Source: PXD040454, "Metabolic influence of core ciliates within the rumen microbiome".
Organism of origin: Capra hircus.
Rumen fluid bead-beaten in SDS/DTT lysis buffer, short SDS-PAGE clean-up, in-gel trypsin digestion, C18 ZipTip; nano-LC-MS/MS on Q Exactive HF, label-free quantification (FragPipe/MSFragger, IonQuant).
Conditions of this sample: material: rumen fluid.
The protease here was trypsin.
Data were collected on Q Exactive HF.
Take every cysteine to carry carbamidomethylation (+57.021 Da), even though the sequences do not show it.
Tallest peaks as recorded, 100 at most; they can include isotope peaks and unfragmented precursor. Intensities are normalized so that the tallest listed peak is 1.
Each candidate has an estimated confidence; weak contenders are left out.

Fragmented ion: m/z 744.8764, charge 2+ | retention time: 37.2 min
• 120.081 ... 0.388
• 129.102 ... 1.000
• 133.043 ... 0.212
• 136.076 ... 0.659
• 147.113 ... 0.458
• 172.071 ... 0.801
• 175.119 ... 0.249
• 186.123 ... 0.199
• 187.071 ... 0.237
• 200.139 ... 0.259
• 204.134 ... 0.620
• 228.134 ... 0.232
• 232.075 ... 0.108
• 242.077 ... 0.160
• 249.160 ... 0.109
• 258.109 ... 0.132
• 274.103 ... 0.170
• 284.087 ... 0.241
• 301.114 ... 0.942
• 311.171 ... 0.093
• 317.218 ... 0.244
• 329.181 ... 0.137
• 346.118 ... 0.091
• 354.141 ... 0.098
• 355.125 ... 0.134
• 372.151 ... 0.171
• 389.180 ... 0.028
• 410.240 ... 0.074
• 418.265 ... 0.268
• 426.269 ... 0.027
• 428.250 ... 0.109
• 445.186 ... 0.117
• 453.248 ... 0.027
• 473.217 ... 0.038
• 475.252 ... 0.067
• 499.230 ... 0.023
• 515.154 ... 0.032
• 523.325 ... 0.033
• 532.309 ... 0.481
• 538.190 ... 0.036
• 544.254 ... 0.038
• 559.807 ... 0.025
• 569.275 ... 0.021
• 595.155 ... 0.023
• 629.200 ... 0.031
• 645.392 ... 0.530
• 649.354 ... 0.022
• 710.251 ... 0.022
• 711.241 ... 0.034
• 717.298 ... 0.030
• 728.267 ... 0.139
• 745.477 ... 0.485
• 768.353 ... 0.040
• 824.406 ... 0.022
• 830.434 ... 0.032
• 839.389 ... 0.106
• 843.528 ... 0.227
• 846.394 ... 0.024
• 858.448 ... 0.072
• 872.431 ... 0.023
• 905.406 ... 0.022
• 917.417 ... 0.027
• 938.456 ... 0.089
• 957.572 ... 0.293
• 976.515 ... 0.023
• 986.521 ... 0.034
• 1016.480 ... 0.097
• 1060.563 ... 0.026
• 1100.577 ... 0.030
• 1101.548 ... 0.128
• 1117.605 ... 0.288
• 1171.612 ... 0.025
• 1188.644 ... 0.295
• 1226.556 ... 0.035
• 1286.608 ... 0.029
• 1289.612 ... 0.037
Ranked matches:
1. NGEACNVVINTLGK (99%)
Modifications: only the fixed ones
Backbone bonds with an ion: 11 of 13
Precursor neutral mass: 1487.738 Da
Marked peaks: y1-H2O at 129.102, imm. C(cam) at 133.043, y1 at 147.113, b2 at 172.071, y2-H2O at 186.123, GE internal at 187.071, IN-CO internal at 200.139, y2 at 204.134, IN internal at 228.134, AC internal at 232.075, GEA internal at 258.109, b3-NH3 at 284.087, b3 at 301.114, INT-H2O internal at 311.171, y3 at 317.218, INT internal at 329.181, ACN internal at 346.118, b4-H2O at 354.141, b4-NH3 at 355.125, b4 at 372.151, y4 at 418.265, NVVI internal at 426.269, VINT internal at 428.250, ACNV internal at 445.186, CNVV internal at 473.217, b5-NH3 at 515.154, y5 at 532.309, b6-NH3 at 629.200, y6 at 645.392, b7-NH3 at 728.267, y8 at 843.528, y9 at 957.572, y10-NH3 at 1100.577, y10 at 1117.605, y11-NH3 at 1171.612, y11 at 1188.644